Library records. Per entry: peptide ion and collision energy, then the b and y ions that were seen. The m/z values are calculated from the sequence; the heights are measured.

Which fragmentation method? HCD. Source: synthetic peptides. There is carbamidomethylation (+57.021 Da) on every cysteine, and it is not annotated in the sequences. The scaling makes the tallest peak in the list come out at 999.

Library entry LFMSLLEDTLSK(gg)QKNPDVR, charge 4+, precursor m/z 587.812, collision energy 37
175.119 170 y1+
261.160 240 b2+
274.187 999 y2+
389.214 30 y3+
392.200 30 b3+
479.232 50 b4+
486.267 330 y4+
549.804 50 y8++
592.316 40 b5+
593.320 250 y9++
600.310 250 y5+
649.862 90 y10++
700.386 180 y11++
728.405 170 y6+
757.900 160 y12++
822.421 160 y13++
856.464 190 y7+
878.963 130 y14++
949.470 20 b8+
979.021 50 y16++
1098.601 60 y8+
1185.633 130 y9+

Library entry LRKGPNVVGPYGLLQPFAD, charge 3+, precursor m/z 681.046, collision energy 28
134.045 40 y1+
205.082 100 y2+
270.192 30 b2+
352.150 30 y3+
432.774 10 b8++
449.203 420 y4+
577.262 20 y5+
591.343 20 b11++
619.854 120 b12++
676.396 400 b13++
732.938 240 b14++
765.473 20 b7+
796.967 999 b15++
845.494 20 b16++
864.541 40 b8+
919.028 90 b17++

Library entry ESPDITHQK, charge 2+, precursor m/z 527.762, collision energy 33
147.113 130 y1+
217.082 60 b2+
275.171 110 y2+
313.685 40 y5++
412.230 130 y3+
419.725 999 y7++
463.241 90 y8++
513.278 280 y4+
626.362 230 y5+
741.389 340 y6+
838.442 280 y7+

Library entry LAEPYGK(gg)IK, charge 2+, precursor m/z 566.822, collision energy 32
147.113 50 y1+
185.128 559 b2+
260.197 60 y2+
314.171 100 b3+
361.713 30 y5++
410.240 370 y6++
474.761 10 y7++
502.335 60 y3+
559.356 260 y4+
722.420 230 y5+
819.472 999 y6+
873.446 10 b7+
948.515 150 y7+
1019.552 110 y8+

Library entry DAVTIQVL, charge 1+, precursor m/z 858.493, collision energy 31
132.102 222 y1+
187.071 311 b2+
231.170 89 y2+
286.140 533 b3+
359.229 89 y3+
387.187 999 b4+
500.271 222 b5+
628.330 266 b6+
727.398 155 b7+

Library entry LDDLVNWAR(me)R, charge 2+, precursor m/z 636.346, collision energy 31
175.119 210 y1+
229.118 70 b2+
344.145 280 b3+
358.701 40 y5++
408.235 40 y6++
457.229 90 b4+
464.777 869 y7++
522.291 999 y8++
556.298 20 b5+
579.804 70 y9++
602.352 20 y4+
716.395 20 y5+
815.464 20 y6+
1097.574 80 b9+

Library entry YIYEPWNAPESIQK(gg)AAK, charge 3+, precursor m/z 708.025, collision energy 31
145.097 60 y3++
147.113 140 y1+
218.150 160 y2+
277.155 559 b2+
289.187 130 y3+
440.218 170 b3+
531.325 170 y4+
543.301 380 y9++
569.261 110 b4+
578.820 60 y10++
635.841 30 y11++
659.383 180 y5+
666.313 60 b5+
772.468 80 y6+
777.407 939 y13++
841.928 40 y14++
852.393 40 b6+
859.500 200 y7+
923.460 80 y15++
988.542 130 y8+
1037.473 70 b8+
1085.595 999 y9+
1156.632 220 y10+
1270.675 200 y11+

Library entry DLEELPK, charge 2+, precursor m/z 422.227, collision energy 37
147.113 150 y1+
229.118 90 b2+
244.166 999 y2+
357.250 100 y3+
358.161 20 b3+
486.292 50 y4+
615.335 120 y5+

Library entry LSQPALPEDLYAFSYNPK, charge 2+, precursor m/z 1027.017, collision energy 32
147.113 40 y1+
201.123 30 b2+
244.166 180 y2+
329.182 70 b3+
358.208 110 y3+
426.235 30 b4+
497.272 120 b5+
521.272 70 y4+
608.304 170 y5+
609.295 40 y10++
610.356 70 b6+
722.343 80 y12++
755.372 190 y6+
778.885 30 y13++
826.409 180 y7+
862.930 40 y15++
970.475 20 y17++
989.473 140 y8+
1102.557 100 y9+
1217.584 60 y10+
1346.626 40 y11+
1443.679 999 y12+
1556.763 80 y13+
1627.800 20 y14+
1724.853 130 y15+

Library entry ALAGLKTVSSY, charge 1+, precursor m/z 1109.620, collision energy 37
182.081 40 y1+
185.128 470 b2+
256.166 160 b3+
269.113 40 y2+
313.187 999 b4+
356.145 30 y3+
426.271 190 b5+
554.366 70 b6+
655.414 310 b7+
684.356 60 y6+
754.482 30 b8+

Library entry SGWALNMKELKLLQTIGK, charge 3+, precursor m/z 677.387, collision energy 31
145.061 60 b2+
147.113 130 y1+
204.134 240 y2+
317.218 80 y3+
331.140 410 b3+
402.177 270 b4+
418.266 150 y4+
515.261 90 b5+
546.325 160 y5+
629.834 50 b11++
659.409 320 y6+
686.376 60 b12++
758.450 480 y13++
772.493 310 y7+
814.992 639 y14++
850.511 999 y15++
857.471 140 b15++
943.550 90 y16++

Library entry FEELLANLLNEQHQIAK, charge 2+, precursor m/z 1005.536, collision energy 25
147.113 240 y1+
218.150 360 y2+
277.118 270 b2+
331.234 350 y3+
406.161 410 b3+
459.293 270 y4+
519.245 400 b4+
596.352 210 y5+
632.329 290 b5+
689.875 110 y12++
703.366 320 b6+
724.410 230 y6+
746.418 410 y13++
802.960 490 y14++
817.409 190 b7+
840.423 210 b14++
853.453 160 y7+
867.481 420 y15++
896.965 180 b15++
930.493 519 b8+
932.002 70 y16++
932.484 320 b16++
967.496 879 y8+
1043.577 140 b9+
1080.580 829 y9+
1193.664 430 y10+
1286.663 80 b11+
1307.707 999 y11+
1378.744 919 y12+
1414.721 90 b12+
1491.828 200 y13+
1551.780 160 b13+
1679.839 200 b14+
1792.923 190 b15+